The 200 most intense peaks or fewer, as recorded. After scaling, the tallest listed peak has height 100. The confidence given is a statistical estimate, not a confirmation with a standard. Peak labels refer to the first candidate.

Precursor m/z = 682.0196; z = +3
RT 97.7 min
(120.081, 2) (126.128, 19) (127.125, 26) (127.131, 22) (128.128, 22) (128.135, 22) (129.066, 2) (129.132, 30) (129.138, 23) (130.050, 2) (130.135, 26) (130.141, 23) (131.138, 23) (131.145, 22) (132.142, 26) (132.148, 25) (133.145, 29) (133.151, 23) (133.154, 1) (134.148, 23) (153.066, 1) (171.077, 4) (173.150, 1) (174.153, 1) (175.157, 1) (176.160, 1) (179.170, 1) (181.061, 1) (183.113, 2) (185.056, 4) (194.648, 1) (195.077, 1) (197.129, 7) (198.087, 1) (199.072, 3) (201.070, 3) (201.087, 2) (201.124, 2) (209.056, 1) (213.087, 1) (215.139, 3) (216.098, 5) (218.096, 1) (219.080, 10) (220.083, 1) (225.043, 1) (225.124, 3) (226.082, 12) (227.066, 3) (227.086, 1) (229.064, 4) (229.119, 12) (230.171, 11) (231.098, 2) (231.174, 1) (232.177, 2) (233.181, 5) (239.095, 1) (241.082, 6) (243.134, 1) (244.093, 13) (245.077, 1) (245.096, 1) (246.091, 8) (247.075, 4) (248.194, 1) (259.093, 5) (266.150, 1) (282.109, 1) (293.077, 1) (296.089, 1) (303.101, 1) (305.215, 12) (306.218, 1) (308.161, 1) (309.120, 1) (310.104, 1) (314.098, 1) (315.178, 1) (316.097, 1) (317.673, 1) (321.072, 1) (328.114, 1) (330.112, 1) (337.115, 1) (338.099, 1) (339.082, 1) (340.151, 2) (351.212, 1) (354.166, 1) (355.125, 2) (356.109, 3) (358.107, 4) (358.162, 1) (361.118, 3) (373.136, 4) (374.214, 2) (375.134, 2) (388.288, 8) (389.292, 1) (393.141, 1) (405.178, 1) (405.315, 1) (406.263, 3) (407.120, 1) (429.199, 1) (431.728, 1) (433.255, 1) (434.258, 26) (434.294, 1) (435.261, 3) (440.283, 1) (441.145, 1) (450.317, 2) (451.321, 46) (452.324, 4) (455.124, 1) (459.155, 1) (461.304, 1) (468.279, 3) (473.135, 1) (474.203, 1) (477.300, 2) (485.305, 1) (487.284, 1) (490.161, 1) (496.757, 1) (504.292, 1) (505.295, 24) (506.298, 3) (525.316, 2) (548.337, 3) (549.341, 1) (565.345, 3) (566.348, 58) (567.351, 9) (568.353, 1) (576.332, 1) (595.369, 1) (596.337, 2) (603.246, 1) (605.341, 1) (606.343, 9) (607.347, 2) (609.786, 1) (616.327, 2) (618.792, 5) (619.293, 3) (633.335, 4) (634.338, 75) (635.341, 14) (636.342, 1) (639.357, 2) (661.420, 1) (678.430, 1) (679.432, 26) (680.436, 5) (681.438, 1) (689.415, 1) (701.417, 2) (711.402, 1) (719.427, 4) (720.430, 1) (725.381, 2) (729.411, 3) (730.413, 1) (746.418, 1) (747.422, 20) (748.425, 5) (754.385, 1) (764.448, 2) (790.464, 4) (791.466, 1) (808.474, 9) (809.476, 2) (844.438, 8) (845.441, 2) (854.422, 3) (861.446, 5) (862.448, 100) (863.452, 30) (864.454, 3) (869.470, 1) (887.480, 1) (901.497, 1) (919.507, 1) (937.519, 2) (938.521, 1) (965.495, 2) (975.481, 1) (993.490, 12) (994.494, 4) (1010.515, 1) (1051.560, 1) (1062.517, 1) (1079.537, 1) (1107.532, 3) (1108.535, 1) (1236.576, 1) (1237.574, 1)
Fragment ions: tag reporter = 126.13; tag reporter = 127.13; tag reporter = 127.13; tag reporter = 128.13; tag reporter = 128.14; tag reporter = 129.13; tag reporter = 129.14; tag reporter = 130.14; tag reporter = 130.14; tag reporter = 131.14; tag reporter = 131.15; tag reporter = 132.14; tag reporter = 132.15; tag reporter = 133.15; tag reporter = 133.15; tag reporter = 133.15; tag reporter = 134.15; internal AE = 201.09; internal LD-CO = 201.12; internal EL-CO = 215.14; internal NE-CO = 216.10; internal MN-CO = 218.10; internal DM-CO = 219.08; internal DM-CO+i = 220.08; internal EL-H2O = 225.12; internal NE-H2O = 226.08; internal NE-H2O+i = 227.09; internal LD = 229.12; internal EE-CO = 231.10; internal EE-H2O = 241.08; internal EL = 243.13; internal NE = 244.09; internal NE+i = 245.10; internal MN = 246.09; internal DM = 247.08; internal EE = 259.09; tag ion = 305.22; tag ion+i = 306.22; internal ELD-H2O = 340.15; internal NEE-H2O = 355.13; internal ELD = 358.16; internal DMN = 361.12; internal NEE = 373.14; internal MNE = 375.13; a(1) = 406.26; internal AELD = 429.20; b(1) = 434.26; y(1)-NH3 = 434.29; b(1)+i = 435.26; y(1) = 451.32; y(1)+i = 452.32; internal LDMN = 474.20; a(2) = 477.30; b(2)-H2O = 487.28; internal DMNE = 490.16; b(2) = 505.30; b(2)+i = 506.30; y(2)-H2O = 548.34; y(2)-H2O+i = 549.34; y(2) = 566.35; y(2)+i = 567.35; y(2)+2i = 568.35; a(3) = 606.34; a(3)+i = 607.35; b(3)-H2O = 616.33; b(3) = 634.34; b(3)+i = 635.34; b(3)+2i = 636.34; y(3)-H2O = 661.42; y(3) = 679.43; y(3)+i = 680.44; y(3)+2i = 681.44; a(4) = 719.43; a(4)+i = 720.43; b(4)-H2O = 729.41; b(4)-H2O+i = 730.41; b(4) = 747.42; b(4)+i = 748.43; y(4)-H2O = 790.46; y(4)-H2O+i = 791.47; y(4) = 808.47; y(4)+i = 809.48; b(5)-H2O = 844.44; b(5)-H2O+i = 845.44; b(5) = 862.45; b(5)+i = 863.45; b(5)+2i = 864.45; y(5)-H2O = 919.51; y(5) = 937.52; y(5)+i = 938.52; a(6) = 965.50; b(6)-H2O = 975.48; b(6) = 993.49; b(6)+i = 994.49; y(6) = 1051.56; a(7) = 1079.54; b(7) = 1107.53; b(7)+i = 1108.54; b(8) = 1236.58; b(8)+i = 1237.57
Suggested sequence: (+304.21)-EAELDMNEELDK(+304.21)
ID confidence: 99%
Could also be: -
Modifications: a TMTpro tag on the N-terminus and a TMTpro tag on K12
Elemental formula: C74[13C]14H144N16[15N]4O32S
Calculated monoisotopic mass: 2043.0327 Da
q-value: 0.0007
Protein match: Platelet-activating factor acetylhydrolase IB subunit alpha (Pafah1b1, P63004)
Species: Rattus norvegicus

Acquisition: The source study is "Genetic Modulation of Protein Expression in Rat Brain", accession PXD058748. This one is from Rattus norvegicus. The sample: material: whole brain. Proteins were proteolysed with trypsin. Instrument used: Orbitrap Fusion. Fragmentation used: HCD.